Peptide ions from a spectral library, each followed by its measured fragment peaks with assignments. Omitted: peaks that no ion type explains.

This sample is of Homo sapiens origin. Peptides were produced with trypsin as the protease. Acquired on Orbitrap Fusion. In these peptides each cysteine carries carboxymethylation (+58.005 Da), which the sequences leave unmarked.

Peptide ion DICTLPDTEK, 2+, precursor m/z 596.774
m/z: 147.112, y: 2, assignment: y1+; m/z: 201.123, y: 100, assignment: a2+; m/z: 213.087, y: 2, assignment: PD internal; m/z: 229.118, y: 22, assignment: b2+
m/z: 235.074, y: 4, assignment: CT-CO internal; m/z: 245.059, y: 5, assignment: CT-H2O internal; m/z: 263.069, y: 5, assignment: CT internal; m/z: 276.155, y: 2, assignment: y2+
m/z: 295.144, y: 1, assignment: y5++; m/z: 314.134, y: 3, assignment: PDT internal; m/z: 359.192, y: 1, assignment: y3-H2O+; m/z: 377.203, y: 9, assignment: y3+
m/z: 390.133, y: 3, assignment: b3+; m/z: 443.177, y: 5, assignment: PDTE internal; m/z: 473.169, y: 5, assignment: b4-H2O+; m/z: 473.712, y: 2, assignment: y8-H2O++
m/z: 482.718, y: 2, assignment: y8++; m/z: 491.180, y: 2, assignment: b4+; m/z: 492.230, y: 3, assignment: y4+; m/z: 571.271, y: 5, assignment: y5-H2O+
m/z: 586.257, y: 2, assignment: b5-H2O+; m/z: 589.282, y: 66, assignment: y5+; m/z: 684.356, y: 1, assignment: y6-H2O+; m/z: 702.365, y: 17, assignment: y6+
m/z: 785.404, y: 1, assignment: y7-H2O+; m/z: 803.412, y: 21, assignment: y7+; m/z: 946.414, y: 6, assignment: y8-H2O+; m/z: 964.424, y: 57, assignment: y8+
Probability: 99%